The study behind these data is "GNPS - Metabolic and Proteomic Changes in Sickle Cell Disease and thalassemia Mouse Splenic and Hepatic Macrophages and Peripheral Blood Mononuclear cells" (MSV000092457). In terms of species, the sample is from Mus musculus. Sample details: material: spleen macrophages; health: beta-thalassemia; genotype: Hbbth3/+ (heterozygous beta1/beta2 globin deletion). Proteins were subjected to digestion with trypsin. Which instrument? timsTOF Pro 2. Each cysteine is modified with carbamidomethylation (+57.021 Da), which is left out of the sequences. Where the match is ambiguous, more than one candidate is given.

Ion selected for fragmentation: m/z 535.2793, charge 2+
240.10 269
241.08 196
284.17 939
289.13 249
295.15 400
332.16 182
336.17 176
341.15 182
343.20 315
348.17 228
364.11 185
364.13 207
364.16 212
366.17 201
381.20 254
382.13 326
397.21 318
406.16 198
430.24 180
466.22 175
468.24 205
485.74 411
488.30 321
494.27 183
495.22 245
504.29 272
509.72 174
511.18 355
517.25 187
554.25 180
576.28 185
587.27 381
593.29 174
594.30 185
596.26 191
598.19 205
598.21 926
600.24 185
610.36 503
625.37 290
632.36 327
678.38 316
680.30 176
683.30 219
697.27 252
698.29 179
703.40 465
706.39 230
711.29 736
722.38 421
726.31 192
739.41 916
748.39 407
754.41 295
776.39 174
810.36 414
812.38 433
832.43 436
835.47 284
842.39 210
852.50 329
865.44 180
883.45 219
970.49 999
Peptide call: VSEEHDILK - firm
PTMs: none; Calculated mass: 1068.5451 Da; Mass error: -1.0 ppm; Backbone bonds with an ion: 7 of 8; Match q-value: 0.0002; Protein match: Hematopoietic lineage cell-specific protein (Hcls1, P49710); Order taken from the database: L8-K9
Assigned peaks:
  488.30 y4
  625.37 y5
  754.41 y6
  883.45 y7
  970.49 y8
  485.74 y8^2+
  697.27 b6
  810.36 b7
  865.44 y7-H2O